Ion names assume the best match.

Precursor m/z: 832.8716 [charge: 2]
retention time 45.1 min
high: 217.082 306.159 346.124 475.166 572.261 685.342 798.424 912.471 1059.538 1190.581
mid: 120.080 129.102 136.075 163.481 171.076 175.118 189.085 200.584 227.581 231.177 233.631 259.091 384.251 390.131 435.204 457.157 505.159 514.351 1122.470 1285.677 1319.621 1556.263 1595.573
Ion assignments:
- y1, 175.118
- y2, 306.159
- y3, 435.204
- y4, 572.261
- y5, 685.342
- y6, 798.424
- y7, 912.471
- y8, 1059.538
- y9, 1190.581
- y10, 1319.621
- b2, 217.082
- b3, 346.124
- b4, 475.166
- b4-18, 457.157
- a2, 189.085
- internal EE, 259.091
- internal EEM, 390.131
- internal DEEM, 505.159
- Imm-F, 120.080
Match: TDEEMFNLIHEMR 0.99
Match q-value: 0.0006
Source protein: fructose-bisphosphate aldolase (HMP0721_2278, E6MJU3)
Protein's organism: Pseudoramibacter alactolyticus

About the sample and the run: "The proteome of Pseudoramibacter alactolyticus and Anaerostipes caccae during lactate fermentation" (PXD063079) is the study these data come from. Species listed for the study: Anaerostipes caccae and Pseudoramibacter alactolyticus. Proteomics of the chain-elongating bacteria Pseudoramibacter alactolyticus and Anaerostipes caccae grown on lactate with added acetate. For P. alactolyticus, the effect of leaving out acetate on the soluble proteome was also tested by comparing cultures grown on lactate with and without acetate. Recorded for this sample: material: cells; time: mid-exponential phase. The digesting enzyme was trypsin. Acquisition: HCD on Q Exactive.